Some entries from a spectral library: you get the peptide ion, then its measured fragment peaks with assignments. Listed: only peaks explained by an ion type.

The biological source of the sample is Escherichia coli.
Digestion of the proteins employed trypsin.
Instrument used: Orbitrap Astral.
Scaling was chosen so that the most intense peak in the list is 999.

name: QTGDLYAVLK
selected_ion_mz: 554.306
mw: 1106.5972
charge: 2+
m_z: [130.086, 147.112, 260.197, 385.135, 430.302, 545.299, 593.364, 706.449, 830.400, 878.499]
relInt: [596, 999, 827, 937, 481, 835, 869, 564, 519, 523]
assignment: ["y1-NH3", "y1", "y2", "b4-NH3", "y4", "p-H2O 2+", "y5", "y6", "b8-H2O", "y8"]
Assignment confidence: 99%

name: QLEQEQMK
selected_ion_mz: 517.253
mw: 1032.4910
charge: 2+
m_z: [129.102, 130.086, 147.113, 214.155, 224.139, 225.123, 240.097, 242.150, 258.108, 278.153, 354.167, 387.151, 388.167, 389.184, 406.211, 482.224, 508.246, 535.254, 610.281, 646.285, 663.312, 738.339, 774.343, 792.354, 869.381]
relInt: [277, 209, 383, 300, 134, 315, 145, 94, 234, 224, 149, 93, 81, 197, 139, 99, 999, 283, 82, 186, 219, 233, 204, 396, 95]
assignment: ["y1-H2O", "y1-NH3", "y1", "a2", "b2-H2O", "b2-NH3", "internal-EQ-H2O", "b2", "internal-EQ", "y2", "b3-NH3", "internal-EQE", "y6-NH3 2+", "y3-NH3", "y3", "b4-NH3", "p-H2O 2+", "y4", "b5-H2O", "y5-NH3", "y5", "b6-H2O", "y6-H2O", "y6", "b7-H2O"]
Assignment confidence: 99%

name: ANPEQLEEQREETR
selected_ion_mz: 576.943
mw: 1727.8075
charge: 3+
m_z: [158.092, 169.060, 175.118, 186.087, 276.166, 409.709, 410.209, 515.248, 595.291, 650.812, 659.321, 723.842, 764.362, 772.369]
relInt: [363, 824, 250, 999, 772, 240, 246, 317, 263, 399, 419, 535, 275, 838]
assignment: ["a2", "b2-NH3", "y1", "b2", "y2", "y6 2+", "y6 2+ iso1", "y12 3+", "y9 2+", "y10-NH3 2+", "y10 2+", "y11 2+", "b7-H2O", "y12 2+"]
Assignment confidence: 99%